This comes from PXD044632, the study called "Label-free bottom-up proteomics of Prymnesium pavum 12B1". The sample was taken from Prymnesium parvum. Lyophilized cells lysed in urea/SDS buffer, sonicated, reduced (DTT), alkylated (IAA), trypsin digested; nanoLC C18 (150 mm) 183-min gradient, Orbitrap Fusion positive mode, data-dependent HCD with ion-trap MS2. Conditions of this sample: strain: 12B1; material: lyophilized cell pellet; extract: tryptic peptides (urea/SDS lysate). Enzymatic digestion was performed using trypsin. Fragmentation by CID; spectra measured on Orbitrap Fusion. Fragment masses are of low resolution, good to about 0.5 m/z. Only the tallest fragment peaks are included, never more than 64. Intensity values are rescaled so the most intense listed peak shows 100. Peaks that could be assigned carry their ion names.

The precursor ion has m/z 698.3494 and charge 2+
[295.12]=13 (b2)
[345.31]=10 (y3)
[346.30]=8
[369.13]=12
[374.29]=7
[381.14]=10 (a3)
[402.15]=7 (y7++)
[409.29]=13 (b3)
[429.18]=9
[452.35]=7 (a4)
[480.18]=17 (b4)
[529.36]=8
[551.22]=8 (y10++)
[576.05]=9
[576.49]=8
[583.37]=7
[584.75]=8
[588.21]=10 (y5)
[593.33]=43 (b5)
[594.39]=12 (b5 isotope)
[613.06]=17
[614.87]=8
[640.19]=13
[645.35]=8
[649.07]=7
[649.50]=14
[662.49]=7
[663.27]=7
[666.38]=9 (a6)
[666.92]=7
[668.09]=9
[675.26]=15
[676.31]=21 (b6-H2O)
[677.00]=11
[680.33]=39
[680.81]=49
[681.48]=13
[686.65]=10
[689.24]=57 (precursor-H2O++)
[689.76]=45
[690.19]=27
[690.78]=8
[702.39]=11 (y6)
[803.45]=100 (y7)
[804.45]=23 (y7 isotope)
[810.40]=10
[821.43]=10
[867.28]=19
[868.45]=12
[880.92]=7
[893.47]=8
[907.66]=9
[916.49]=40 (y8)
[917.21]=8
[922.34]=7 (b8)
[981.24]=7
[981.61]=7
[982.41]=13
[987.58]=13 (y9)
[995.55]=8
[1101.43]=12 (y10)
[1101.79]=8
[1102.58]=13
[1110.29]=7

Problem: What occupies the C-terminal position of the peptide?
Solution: R (arginine).

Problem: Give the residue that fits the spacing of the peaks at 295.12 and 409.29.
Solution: For a gap of 114.17, the match is asparagine (N), with residue mass 114.04.

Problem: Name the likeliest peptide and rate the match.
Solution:
1) FFNALTNNEAVR, high

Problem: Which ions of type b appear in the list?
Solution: b2, b3, b4, b5 and b8.